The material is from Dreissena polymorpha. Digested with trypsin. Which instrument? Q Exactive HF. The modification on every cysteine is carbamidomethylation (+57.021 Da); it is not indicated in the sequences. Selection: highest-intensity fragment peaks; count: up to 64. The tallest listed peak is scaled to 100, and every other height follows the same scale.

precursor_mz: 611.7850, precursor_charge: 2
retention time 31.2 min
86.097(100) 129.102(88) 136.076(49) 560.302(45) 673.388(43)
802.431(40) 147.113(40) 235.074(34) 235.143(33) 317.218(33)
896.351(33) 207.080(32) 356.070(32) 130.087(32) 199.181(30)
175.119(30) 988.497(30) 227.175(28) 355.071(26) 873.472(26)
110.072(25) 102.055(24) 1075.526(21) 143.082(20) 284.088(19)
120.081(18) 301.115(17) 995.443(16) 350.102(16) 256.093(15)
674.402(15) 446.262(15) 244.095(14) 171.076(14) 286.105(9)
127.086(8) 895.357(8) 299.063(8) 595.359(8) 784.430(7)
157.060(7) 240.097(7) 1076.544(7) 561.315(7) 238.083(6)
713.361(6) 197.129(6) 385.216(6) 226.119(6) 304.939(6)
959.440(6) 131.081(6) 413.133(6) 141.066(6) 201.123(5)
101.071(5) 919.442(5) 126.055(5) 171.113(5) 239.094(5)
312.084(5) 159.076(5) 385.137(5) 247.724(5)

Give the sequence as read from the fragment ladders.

A precursor at m/z 611.7850 with charge 2+ means a neutral mass of 1221.555 Da.

y ladder, read from the C-terminal end, beginning with water plus a proton (19.018):
y1 147.113: +128.095 = K
y3 317.218: +170.105 = maybe A + V, or G + L/I; order not shown
y4 446.262: +129.044 = E
y5 560.302: +114.040 = N
y6 673.388: +113.086 = L/I
y7 802.431: +129.043 = E
y8 873.472: +71.041 = A
y9 988.497: +115.025 = D
y10 1075.526: +87.029 = S
MH+ - last y ion: 147.04 = M(+15.99)

b ladder, starting at 1.007 for a proton, read from the N-terminus:
b2 235.074: +234.067 = maybe M(+15.99) + S; order not shown
b3 350.102: +115.028 = D

Result: M[+15.9949]SDAELNE(170.105 Da)K, incomplete where a mass is shown. L is written for L/I.

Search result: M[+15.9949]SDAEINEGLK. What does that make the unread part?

- GL: calculated 170.106, observed 170.105
Peptide mass: 1221.555 Da (calculated).

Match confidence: 0.99
Fragment matches:
Imm-L/I 86.097
y1-H2O 129.102
y5 560.302
y6 673.388
y7 802.431
y1 147.113
b2 235.074
y3 317.218
a2 207.080
y1-NH3 130.087
y9 988.497
y8 873.472
Imm-E 102.055
y10 1075.526
int. NEG 301.115
b3 350.102
y4 446.262
int. NE 244.095
b2-CH4SO 171.076
b3-CH4SO 286.105
int. GL 171.113